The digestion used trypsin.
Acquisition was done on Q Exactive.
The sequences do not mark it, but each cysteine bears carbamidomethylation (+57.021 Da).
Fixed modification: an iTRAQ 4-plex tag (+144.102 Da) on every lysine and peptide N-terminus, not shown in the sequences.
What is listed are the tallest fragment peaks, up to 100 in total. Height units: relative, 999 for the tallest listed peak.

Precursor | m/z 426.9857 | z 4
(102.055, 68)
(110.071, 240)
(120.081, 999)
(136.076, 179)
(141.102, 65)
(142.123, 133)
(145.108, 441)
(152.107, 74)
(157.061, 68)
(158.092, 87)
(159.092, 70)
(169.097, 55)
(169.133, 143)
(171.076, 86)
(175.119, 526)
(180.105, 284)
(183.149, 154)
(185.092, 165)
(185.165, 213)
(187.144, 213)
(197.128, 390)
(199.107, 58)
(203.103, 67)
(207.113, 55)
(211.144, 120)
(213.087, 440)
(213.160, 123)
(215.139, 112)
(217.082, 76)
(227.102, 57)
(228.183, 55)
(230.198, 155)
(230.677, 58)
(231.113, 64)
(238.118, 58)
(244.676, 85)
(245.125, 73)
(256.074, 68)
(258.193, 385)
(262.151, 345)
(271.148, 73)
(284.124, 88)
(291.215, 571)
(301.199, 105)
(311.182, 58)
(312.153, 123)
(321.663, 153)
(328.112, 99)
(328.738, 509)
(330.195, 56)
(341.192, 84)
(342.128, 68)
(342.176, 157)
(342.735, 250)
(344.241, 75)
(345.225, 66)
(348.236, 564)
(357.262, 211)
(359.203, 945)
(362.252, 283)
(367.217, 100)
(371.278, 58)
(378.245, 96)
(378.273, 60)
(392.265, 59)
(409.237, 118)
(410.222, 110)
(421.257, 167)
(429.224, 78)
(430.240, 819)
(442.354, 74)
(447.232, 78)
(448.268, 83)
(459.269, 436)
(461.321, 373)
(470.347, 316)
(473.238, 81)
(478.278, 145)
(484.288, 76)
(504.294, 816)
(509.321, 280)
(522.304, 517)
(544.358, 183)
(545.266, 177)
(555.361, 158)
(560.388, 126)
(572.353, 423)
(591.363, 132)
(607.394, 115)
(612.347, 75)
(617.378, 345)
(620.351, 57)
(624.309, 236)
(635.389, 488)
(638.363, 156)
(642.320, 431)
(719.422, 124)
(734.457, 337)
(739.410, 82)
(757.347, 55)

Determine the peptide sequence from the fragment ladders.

Precursor (4+) at m/z 426.9857: neutral mass 1703.914 Da.

The y series is read from the C-terminus and starts from water plus a proton (19.018):
y1 175.119: +156.101 = R
y2 262.151: +87.032 = S
y3 359.203: +97.052 = P
y4 430.240: +71.037 = A
y5 545.266: +115.026 = D
y6 642.320: +97.054 = P
y7 757.347: +115.027 = D
Beyond the last y ion, up to the whole peptide (MH+): 947.57 = residues left unassigned

b series, read from the N-terminus, beginning at a proton (1.007):
b1 258.193: +257.186 = L/I with the terminal +144.10
b2 421.257: +163.064 = Y
b3 522.304: +101.047 = T
b4 635.389: +113.085 = L/I
b5 734.457: +99.068 = V

The complement of y 757.347 lies 214.12 from b 734.457: a gap that may be L/I + T (this step gives no order)

The steps fix LYTLV<gap 214.12>DPDAPSR, where a mass stands for residues that they leave open. Mass does not tell L from I, so L stands for either.

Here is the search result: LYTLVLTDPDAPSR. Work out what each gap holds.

214.12 = LT (calculated 214.132)
Peptide mass: 1703.922 Da (calculated).

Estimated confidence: 0.99
Annotated peaks: y3 at 359.203 | y4 at 430.240 | b3-H2O at 504.294 | y1 at 175.119 | b3 at 522.304 | b4 at 635.389 | whole tag at 145.108 | y6 at 642.320 | b1 at 258.193 | y2 at 262.151 | b4-H2O at 617.378 | b5 at 734.457 | y3^2 at 180.105 | y6-H2O at 624.309 | imm Y at 136.076 | y5 at 545.266 | b2 at 421.257 | y3-NH3 at 342.176 | a1 at 230.198 | y6^2 at 321.663 | a4 at 607.394 | internal-DPD at 328.112 | internal-PDA at 284.124 | y1-NH3 at 158.092 | y3-H2O at 341.192 | y2-NH3 at 245.125 | y4-NH3^2 at 207.113 | y7 at 757.347